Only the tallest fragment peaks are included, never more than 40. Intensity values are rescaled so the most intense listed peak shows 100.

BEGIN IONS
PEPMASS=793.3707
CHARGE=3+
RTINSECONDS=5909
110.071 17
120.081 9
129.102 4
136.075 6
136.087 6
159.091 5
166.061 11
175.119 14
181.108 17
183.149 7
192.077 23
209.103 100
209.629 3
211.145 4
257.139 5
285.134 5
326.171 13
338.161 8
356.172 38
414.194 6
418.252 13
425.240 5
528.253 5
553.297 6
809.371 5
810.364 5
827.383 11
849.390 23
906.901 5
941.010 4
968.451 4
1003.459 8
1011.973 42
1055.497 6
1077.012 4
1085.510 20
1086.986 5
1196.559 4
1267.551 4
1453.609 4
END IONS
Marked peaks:
175.119 y1
418.252 y3
209.629 y3 2+
827.383 y6
414.194 y6 2+
1055.497 y8
528.253 y8 2+
849.390 y13 2+
906.901 y14 2+
1011.973 y16 2+
1085.510 y17 2+
209.103 b2
356.172 b3
809.371 y6-H2O
810.364 y6-NH3
1453.609 y11-NH3
1003.459 y16-NH3 2+
338.161 b3-H2O
181.108 a2
183.149 internal PL-CO
211.145 internal PL
257.139 internal HF-CO
285.134 internal HF
326.171 internal PLD
425.240 internal PLDV
553.297 internal PLDVQ
110.071 imm. H
120.081 imm. F
136.075 imm. Y
159.091 imm. W
Matches:
  AHFPLDVQWNDLDYMDSRR (prob. 90%)
Elemental formula: C105H152N30O32S; Mass error: -0.3 ppm; Bonds covered: 8 of 18; Source protein: Lysosomal alpha-glucosidase (GAA, P10253); Location: 394-412; Neutral mass: 2377.090 Da

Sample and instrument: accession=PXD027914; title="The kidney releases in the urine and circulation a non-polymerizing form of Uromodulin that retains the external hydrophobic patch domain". Taxonomy: Homo sapiens. Recorded for this sample: material: urine; method: Orbitrap Exploris 480, FAIMS 3 compensation voltages, 180 min gradient. The peptides come from proteins digested with trypsin. Fragmentation was done with HCD.